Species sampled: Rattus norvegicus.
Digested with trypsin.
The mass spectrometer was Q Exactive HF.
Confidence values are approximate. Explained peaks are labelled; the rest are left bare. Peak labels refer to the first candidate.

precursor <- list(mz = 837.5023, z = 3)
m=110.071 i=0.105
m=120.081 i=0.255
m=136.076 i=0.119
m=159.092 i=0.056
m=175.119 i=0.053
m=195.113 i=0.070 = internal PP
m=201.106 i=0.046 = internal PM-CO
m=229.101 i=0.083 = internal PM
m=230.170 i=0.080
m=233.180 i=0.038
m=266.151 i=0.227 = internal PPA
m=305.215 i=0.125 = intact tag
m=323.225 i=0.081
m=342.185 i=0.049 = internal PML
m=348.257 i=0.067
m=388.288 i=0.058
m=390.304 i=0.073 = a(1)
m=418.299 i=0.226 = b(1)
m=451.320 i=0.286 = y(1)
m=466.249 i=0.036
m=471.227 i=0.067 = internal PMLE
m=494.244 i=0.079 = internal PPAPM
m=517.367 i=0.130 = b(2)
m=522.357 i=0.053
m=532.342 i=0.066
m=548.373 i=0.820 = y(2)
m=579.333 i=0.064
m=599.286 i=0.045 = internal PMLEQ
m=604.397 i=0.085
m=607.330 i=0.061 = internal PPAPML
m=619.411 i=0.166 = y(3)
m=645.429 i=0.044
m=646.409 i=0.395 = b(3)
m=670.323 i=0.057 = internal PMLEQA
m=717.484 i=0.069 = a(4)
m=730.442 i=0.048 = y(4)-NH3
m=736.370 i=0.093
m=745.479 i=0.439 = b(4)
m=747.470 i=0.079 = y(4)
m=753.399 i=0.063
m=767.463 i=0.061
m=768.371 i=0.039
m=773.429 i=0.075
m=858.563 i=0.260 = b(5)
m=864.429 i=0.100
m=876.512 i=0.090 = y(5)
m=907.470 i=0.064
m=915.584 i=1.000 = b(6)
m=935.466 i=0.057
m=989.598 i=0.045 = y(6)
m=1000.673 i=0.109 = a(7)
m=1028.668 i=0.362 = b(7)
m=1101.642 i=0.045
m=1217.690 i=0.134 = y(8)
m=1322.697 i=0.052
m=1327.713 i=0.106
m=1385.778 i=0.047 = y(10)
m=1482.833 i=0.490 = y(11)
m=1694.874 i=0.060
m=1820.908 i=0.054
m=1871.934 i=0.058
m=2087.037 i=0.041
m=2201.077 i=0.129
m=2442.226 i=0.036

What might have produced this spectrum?
[TMTpro]-IVEVLGIPPAPMLEQAPK[TMTpro] (0.99)